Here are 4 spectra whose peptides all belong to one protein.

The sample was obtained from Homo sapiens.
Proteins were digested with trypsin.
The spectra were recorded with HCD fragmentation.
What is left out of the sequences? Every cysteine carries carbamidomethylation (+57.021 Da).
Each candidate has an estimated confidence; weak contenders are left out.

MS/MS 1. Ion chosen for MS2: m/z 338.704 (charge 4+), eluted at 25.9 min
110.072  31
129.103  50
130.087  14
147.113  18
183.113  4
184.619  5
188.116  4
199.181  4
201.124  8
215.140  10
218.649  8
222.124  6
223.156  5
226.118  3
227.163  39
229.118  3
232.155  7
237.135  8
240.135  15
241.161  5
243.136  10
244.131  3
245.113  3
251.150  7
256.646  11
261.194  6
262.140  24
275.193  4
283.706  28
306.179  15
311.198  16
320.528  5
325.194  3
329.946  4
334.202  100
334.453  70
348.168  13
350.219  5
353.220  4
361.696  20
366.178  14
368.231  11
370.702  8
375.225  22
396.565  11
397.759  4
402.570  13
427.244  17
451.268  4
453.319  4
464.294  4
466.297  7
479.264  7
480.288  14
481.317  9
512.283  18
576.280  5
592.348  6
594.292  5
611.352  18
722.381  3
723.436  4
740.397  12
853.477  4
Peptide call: EKKILEVHIDK, probability 99%
Annotation:
imm(H): 110.072
y1-H2O: 129.103
y1-NH3: 130.087
y1: 147.113
b3-H2O^2+: 184.619
y3^2+: 188.116
EV-CO internal: 201.124
LE-CO internal: 215.140
HI-CO internal: 223.156
EV internal: 229.118
VH internal: 237.135
b2-H2O: 240.135
b4-H2O^2+: 241.161
LE internal: 243.136
y2-H2O: 244.131
y2-NH3: 245.113
HI internal: 251.150
y4^2+: 256.646
y2: 262.140
y5^2+: 306.179
precursor-H2O^4+: 334.202
precursor-H2O^4+ M+1: 334.453
EVH-H2O internal: 348.168
VHI internal: 350.219
y6-H2O^2+: 361.696
EVH internal: 366.178
b3-H2O: 368.231
y6^2+: 370.702
y3: 375.225
b10^3+: 402.570
y7^2+: 427.244
precursor^3+: 451.268
LEVH internal: 479.264
b8-H2O^2+: 480.288
b4-H2O: 481.317
y4: 512.283
y5: 611.352
y6-H2O: 722.381
b6-H2O: 723.436
y6: 740.397
y7: 853.477

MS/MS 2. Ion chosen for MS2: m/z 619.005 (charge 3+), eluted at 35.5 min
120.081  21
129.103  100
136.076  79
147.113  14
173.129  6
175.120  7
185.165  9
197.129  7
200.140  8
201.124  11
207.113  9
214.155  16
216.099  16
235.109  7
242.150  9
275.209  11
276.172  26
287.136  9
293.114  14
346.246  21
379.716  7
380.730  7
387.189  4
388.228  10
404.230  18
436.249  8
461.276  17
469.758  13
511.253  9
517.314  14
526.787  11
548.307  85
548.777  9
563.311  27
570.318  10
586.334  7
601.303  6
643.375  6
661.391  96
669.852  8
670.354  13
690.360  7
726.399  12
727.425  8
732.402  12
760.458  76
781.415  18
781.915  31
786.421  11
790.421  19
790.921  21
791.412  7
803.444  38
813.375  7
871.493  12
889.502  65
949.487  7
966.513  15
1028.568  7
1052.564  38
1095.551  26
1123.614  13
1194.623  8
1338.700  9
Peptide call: FKQISQAYEVLSDAKK, probability 99%
Annotation:
imm(F): 120.081
y1-H2O: 129.103
imm(Y): 136.076
y1: 147.113
IS-CO internal: 173.129
AK internal: 200.140
IS internal: 201.124
AY-CO internal: 207.113
QI-CO internal: 214.155
SQ internal: 216.099
AY internal: 235.109
QI internal: 242.150
y2: 275.209
b2: 276.172
SQA internal: 287.136
YE internal: 293.114
y3: 346.246
y7^2+: 380.730
LSDA internal: 387.189
b3: 404.230
y8-H2O^2+: 436.249
y4: 461.276
b4: 517.314
y9^2+: 526.787
y5: 548.307
b5-H2O: 586.334
y6-H2O: 643.375
y6: 661.391
y12^2+: 669.852
y13^2+: 726.399
b6: 732.402
y7: 760.458
y14-H2O^2+: 781.415
y14-NH3^2+: 781.915
b7-NH3: 786.421
y14^2+: 790.421
y14^2+ M+1: 790.921
b7: 803.444
y8-H2O: 871.493
y8: 889.502
b8-NH3: 949.487
b8: 966.513
y9: 1052.564
b9: 1095.551
y10: 1123.614
b10: 1194.623
y12: 1338.700

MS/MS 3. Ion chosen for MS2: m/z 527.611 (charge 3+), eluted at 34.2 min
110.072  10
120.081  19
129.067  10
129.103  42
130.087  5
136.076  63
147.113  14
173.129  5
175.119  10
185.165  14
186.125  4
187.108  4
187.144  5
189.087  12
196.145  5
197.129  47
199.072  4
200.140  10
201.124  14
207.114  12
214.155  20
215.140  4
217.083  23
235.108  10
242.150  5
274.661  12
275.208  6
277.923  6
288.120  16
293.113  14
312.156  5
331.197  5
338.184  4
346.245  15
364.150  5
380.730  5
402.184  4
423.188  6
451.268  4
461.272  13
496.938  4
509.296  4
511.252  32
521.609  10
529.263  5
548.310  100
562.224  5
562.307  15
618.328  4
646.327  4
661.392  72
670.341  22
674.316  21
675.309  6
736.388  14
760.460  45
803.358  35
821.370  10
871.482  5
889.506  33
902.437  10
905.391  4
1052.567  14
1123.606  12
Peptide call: QISQ(+0.98)AYEVLSDAKK, probability 98%
Annotation:
y1-H2O: 129.103
y1-NH3: 130.087
imm(Y): 136.076
y1: 147.113
IS-CO internal: 173.129
SQ(+0.98)-CO internal: 189.087
SQ(+0.98)-H2O internal: 199.072
AK internal: 200.140
IS internal: 201.124
AY-CO internal: 207.114
a2: 214.155
SQ(+0.98) internal: 217.083
AY internal: 235.108
b2: 242.150
y2: 275.208
SQ(+0.98)A internal: 288.120
YE internal: 293.113
b3-NH3: 312.156
y6^2+: 331.197
y3: 346.245
Q(+0.98)AY internal: 364.150
y7^2+: 380.730
y4: 461.272
b5-H2O: 511.252
precursor-H2O^3+: 521.609
b5: 529.263
y5: 548.310
y10^2+: 562.307
y6: 661.392
y12^2+: 670.341
b6-H2O: 674.316
b6-NH3: 675.309
y7: 760.460
b7-H2O: 803.358
b7: 821.370
y8-H2O: 871.482
y8: 889.506
b8-H2O: 902.437
y9: 1052.567
y10: 1123.606

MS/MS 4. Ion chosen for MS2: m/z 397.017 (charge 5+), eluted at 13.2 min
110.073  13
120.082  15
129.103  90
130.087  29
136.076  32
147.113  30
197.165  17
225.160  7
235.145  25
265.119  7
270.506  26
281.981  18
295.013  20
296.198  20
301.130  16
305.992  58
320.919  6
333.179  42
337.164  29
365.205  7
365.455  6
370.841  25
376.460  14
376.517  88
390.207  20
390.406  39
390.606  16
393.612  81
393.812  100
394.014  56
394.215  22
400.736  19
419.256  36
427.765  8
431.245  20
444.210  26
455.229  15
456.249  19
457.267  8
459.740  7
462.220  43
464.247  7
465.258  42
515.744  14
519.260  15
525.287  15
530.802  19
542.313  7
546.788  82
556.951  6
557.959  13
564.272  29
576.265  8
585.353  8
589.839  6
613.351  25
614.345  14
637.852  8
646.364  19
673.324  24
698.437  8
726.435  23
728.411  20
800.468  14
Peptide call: KLALKYHPDKNPNEGEK, probability 99%
Annotation:
imm(H): 110.073
y1-H2O: 129.103
y1-NH3: 130.087
imm(Y): 136.076
y1: 147.113
b2-NH3: 225.160
b3-NH3: 296.198
y3: 333.179
y6^2+: 337.164
y10^3+: 376.517
precursor-NH3^5+: 393.612
precursor-NH3^5+ M+1: 393.812
precursor-NH3^5+ M+2: 394.014
precursor-NH3^5+ M+3: 394.215
b7-NH3^2+: 419.256
b7^2+: 427.765
y4-H2O: 444.210
PDKN internal: 455.229
y4: 462.220
y9^2+: 515.744
y13^3+: 519.260
LKYH internal: 542.313
y14^3+: 556.951
y10^2+: 564.272
y5: 576.265
b11-NH3^2+: 646.364
y6: 673.324

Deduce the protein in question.
DnaJ homolog subfamily A member 1 (DNAJA1, P31689).

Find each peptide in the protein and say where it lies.
KLALKYHPDKNPNEGEK (28-44), FKQISQAYEVLSDAKK (45-60), QISQAYEVLSDAKK (47-60), EKKILEVHIDK (204-214).

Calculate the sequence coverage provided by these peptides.
They cover 11% of the protein, 44 of its 397 residues.